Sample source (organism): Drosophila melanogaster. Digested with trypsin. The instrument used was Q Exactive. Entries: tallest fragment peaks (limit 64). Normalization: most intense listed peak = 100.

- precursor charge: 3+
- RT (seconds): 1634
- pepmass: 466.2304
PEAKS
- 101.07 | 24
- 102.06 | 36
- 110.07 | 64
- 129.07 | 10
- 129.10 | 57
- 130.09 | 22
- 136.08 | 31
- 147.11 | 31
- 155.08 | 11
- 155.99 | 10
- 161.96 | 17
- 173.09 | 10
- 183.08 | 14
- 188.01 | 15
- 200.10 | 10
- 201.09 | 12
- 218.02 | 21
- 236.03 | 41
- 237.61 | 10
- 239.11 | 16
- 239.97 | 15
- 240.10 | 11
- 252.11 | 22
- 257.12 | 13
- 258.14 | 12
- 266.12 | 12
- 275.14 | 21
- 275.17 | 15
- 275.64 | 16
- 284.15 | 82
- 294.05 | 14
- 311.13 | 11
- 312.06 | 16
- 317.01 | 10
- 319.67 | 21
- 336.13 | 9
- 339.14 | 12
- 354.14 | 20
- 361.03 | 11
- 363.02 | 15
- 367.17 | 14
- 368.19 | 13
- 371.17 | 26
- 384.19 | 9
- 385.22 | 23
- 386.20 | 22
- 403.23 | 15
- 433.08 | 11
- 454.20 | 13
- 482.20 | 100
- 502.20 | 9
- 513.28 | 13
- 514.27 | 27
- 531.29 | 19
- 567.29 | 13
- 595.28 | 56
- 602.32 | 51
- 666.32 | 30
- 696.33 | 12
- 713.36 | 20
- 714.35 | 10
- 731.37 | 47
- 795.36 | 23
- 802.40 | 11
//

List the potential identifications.
DTHQIAEAQQQK [99%]

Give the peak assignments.
y1+ at 147.11, y2+ at 275.17, y3+ at 403.23, y4+ at 531.29, y5+ at 602.32, y6+ at 731.37, y7+ at 802.40, b3+ at 354.14, b4+ at 482.20, b5+ at 595.28, b6+ at 666.32, b7+ at 795.36, y1-H2O+ at 129.10, y1-NH3+ at 130.09, y2-NH3+ at 258.14, y3-H2O+ at 385.22, y3-NH3+ at 386.20, y4-H2O+ at 513.28, y6-H2O+ at 713.36, b3-H2O+ at 336.13, a4+ at 454.20, a5+ at 567.29, internal-AE-CO at 173.09, internal-AE-H2O at 183.08, internal-AQ at 200.10, internal-AE at 201.09, internal-TH at 239.11, internal-QQ at 257.12, internal-HQ at 266.12, internal-THQ at 367.17, imm(Q) at 101.07, imm(E) at 102.06, imm(H) at 110.07